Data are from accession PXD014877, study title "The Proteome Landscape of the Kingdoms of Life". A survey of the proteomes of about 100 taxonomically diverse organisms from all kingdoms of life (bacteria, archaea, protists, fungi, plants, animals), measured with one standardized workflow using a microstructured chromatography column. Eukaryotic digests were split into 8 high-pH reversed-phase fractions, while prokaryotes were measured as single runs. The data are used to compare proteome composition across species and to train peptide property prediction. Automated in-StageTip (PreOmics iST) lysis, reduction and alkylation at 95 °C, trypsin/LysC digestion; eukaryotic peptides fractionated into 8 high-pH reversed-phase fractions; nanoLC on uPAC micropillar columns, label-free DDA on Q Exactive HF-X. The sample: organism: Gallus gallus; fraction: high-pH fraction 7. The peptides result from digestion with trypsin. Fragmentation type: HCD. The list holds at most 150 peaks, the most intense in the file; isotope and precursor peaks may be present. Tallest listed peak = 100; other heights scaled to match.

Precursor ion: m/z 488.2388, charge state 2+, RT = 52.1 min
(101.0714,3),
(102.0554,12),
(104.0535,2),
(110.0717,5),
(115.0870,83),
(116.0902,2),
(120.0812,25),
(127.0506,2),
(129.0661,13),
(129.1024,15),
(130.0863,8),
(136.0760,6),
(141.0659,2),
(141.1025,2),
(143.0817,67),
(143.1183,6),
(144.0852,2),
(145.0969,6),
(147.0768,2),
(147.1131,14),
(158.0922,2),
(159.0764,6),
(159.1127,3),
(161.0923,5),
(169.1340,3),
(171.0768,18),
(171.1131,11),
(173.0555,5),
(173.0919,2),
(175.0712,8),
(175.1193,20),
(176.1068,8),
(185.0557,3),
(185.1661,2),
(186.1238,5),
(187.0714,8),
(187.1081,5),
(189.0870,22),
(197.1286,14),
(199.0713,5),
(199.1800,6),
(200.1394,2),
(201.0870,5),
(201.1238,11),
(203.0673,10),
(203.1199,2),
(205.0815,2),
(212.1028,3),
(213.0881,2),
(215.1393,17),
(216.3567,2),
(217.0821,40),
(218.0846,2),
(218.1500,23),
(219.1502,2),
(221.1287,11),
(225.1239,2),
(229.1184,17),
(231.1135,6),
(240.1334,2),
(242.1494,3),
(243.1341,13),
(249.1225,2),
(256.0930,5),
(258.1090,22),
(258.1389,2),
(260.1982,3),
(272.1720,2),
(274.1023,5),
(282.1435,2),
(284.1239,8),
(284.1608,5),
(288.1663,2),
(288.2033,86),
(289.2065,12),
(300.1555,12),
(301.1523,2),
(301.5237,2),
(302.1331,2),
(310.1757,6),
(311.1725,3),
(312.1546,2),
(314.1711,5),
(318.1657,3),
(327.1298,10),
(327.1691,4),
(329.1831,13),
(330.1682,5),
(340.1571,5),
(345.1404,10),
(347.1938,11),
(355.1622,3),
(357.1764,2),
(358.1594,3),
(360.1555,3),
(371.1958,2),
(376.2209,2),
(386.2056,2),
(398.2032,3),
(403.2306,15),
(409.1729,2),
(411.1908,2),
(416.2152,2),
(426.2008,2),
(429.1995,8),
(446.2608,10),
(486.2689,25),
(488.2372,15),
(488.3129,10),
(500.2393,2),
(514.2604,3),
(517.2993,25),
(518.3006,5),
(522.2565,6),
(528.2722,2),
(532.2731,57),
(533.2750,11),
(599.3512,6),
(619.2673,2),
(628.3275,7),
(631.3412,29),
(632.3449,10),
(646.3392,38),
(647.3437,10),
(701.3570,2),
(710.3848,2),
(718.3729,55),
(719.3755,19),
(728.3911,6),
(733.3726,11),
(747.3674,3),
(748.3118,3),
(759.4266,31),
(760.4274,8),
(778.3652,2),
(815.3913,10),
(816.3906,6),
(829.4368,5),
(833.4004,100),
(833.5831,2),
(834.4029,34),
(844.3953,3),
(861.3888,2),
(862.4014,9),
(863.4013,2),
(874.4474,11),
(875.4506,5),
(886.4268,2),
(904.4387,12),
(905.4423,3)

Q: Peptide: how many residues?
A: 9 residues in total.

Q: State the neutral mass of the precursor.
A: The m/z less the proton mass (1.00728), all multiplied by 2, is 974.463 Da.

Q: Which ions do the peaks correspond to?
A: 175.1193 [y1] | 288.2033 [y2] | 403.2306 [y3] | 532.2731 [y4] | 631.3412 [y5] | 718.3729 [y6] | 833.4004 [y7] | 904.4387 [y8] | 143.0817 [b2] | 258.1090 [b3] | 345.1404 [b4] | 158.0922 [y1-NH3] | 386.2056 [y3-NH3] | 514.2604 [y4-H2O] | 815.3913 [y7-H2O] | 886.4268 [y8-H2O] | 327.1298 [b4-H2O] | 426.2008 [b5-H2O] | 115.0870 [a2] | 159.0764 [int. AD-CO] | 159.1127 [int. SV-CO] | 175.0712 [int. DS-CO] | 185.0557 [int. DS-H2O] | 187.0714 [int. AD] | 187.1081 [int. SV] | 201.1238 [int. VE-CO] | 203.0673 [int. DS] | 229.1184 [int. VE] | 256.0930 [int. ADS-H2O] | 274.1023 [int. ADS] | 284.1239 [int. DSV-H2O] | 302.1331 [int. DSV] | 358.1594 [int. EDL] | 102.0554 [E immonium] | 116.0902 [a2 iso1] | 144.0852 [b2 iso1] | 289.2065 [y2 iso1] | 533.2750 [y4 iso1] | 632.3449 [y5 iso1] | 719.3755 [y6 iso1] | 816.3906 [y7-H2O iso1] | 834.4029 [y7 iso1] | 905.4423 [y8 iso1]

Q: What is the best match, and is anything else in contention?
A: AADSVEDLR
Conf.: high, 99%

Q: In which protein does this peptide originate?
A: ZPR1 zinc finger (ZPR1, A0A8V0ZZK0, Gallus gallus), residues 282 to 290 (other genes whose proteins hold it: 1).

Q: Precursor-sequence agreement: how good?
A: The deviation from the calculated m/z of 488.2407 is -3.9 ppm.

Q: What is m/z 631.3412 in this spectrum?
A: The annotation at m/z 631.3412 is y5, which stands for the last 5 residues (VEDLR), charge 1+.

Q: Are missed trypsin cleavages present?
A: It has none.